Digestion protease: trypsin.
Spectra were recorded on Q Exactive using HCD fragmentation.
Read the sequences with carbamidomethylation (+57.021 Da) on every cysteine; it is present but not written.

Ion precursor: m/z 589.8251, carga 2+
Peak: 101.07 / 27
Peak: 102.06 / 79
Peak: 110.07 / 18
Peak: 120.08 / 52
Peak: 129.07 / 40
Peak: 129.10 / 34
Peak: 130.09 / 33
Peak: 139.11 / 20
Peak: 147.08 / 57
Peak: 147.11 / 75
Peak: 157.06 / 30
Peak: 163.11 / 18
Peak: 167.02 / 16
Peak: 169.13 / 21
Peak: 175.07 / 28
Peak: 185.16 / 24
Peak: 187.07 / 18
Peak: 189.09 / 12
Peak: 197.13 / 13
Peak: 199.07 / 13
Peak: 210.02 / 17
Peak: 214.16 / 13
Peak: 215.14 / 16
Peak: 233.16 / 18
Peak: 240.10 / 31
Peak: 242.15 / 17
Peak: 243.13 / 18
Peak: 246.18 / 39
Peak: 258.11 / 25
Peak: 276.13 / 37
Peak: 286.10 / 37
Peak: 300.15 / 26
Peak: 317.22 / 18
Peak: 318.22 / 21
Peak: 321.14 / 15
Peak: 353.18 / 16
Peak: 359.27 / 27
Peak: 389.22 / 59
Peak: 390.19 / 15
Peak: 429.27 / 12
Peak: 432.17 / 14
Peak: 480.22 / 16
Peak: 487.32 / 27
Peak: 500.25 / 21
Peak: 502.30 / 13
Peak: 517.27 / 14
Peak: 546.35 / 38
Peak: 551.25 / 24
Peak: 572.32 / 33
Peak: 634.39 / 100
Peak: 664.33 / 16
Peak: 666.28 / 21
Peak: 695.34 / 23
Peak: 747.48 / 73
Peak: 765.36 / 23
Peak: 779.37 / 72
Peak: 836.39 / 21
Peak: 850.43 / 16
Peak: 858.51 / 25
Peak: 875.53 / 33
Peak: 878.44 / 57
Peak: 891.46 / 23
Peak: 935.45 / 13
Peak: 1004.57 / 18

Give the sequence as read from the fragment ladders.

Taking the precursor at m/z 589.8251 with its charge of 2+, we get a neutral mass of 1177.636 Da.

Here is the y series, read from the C-terminus and starting from water plus a proton (19.018):
y1 147.11: +128.09 = K
y2 246.18: +99.07 = V
y3 359.27: +113.09 = L/I
y4 487.32: +128.05 = Q
y5 634.39: +147.07 = F
y6 747.48: +113.09 = L/I
y7 875.53: +128.05 = Q
y8 1004.57: +129.04 = E
Subtract the last y ion from the whole peptide (MH+): 174.07 = perhaps S + S

The b series is read from the N-terminus and starts from a proton (1.007):
b2 175.07: +174.06 = perhaps S + S
b4 432.17: +257.10 = a gap that may be A + W, or C(+57.02) + P, or E + Q (this step gives no order)

These singly charged ions give only part of the sequence: [174.06]EQLFQLVK. L = Leu or Ile.

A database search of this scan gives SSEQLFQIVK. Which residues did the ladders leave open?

Gap 174.06 -> SS (174.064)
Total: 1177.634 Da calculated, 1177.636 Da from the precursor.

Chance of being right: 0.99
Fragment annotation: 101.07 Q immonium | 102.06 E immonium | 120.08 F immonium | 129.10 y1-H2O | 130.09 y1-NH3 | 147.08 a2 | 147.11 y1 | 157.06 b2-H2O | 175.07 b2 | 246.18 y2 | 286.10 b3-H2O | 359.27 y3 | 389.22 int. QLF | 432.17 b4 | 487.32 y4 | 502.30 int. LFQI | 517.27 int. QLFQ | 634.39 y5 | 747.48 y6 | 858.51 y7-NH3 | 875.53 y7 | 1004.57 y8